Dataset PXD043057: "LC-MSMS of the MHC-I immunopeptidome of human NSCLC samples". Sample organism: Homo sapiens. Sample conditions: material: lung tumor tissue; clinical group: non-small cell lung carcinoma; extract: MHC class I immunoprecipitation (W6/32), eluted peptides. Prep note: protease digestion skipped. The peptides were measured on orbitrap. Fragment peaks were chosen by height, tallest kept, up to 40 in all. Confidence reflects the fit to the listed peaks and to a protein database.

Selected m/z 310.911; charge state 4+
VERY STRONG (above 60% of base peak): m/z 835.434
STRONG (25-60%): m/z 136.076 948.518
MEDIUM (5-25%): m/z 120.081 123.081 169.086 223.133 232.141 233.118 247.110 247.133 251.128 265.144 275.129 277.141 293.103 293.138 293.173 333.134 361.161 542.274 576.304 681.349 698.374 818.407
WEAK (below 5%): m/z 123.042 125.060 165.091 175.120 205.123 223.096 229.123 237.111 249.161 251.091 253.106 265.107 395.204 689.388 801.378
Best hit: EYLHRFYGR
Estimated probability: 99%
Chemical formula: C58H81N17O14; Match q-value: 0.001; Protein's organism: Homo sapiens
Fragment assignments:
imm. F: 120.081
imm. Y: 136.076
y1: 175.120
y2: 232.141
y3: 395.204
y4: 542.274
b5-H2O: 681.349
y5: 698.374
y6-NH3: 818.407
y6: 835.434
y7: 948.518